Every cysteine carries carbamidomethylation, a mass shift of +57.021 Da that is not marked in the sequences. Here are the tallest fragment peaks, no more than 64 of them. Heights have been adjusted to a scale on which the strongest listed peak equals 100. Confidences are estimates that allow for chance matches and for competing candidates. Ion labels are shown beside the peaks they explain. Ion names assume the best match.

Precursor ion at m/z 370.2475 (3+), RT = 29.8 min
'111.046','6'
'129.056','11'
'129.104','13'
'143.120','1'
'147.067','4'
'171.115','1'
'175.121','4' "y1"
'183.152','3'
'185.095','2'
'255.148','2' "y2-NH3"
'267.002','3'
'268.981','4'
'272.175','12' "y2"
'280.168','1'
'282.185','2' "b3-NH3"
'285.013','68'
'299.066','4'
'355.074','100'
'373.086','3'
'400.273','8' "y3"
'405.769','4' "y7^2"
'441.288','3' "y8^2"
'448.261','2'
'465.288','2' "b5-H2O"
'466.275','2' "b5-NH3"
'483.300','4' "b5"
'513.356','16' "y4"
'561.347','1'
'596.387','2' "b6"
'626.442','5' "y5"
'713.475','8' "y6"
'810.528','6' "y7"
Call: KVAPSILKPR
How sure: 99%
PTMs: none
Formula: C51H93N15O12
Precursor mass error: +7.1 ppm
Intensity explained: 26%
Bond coverage: 8 of 9
Observed mass: 1107.721 Da
Order not shown by the fragments: K1-V2

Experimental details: The analysed material came from Homo sapiens. Precursor fragmentation: HCD.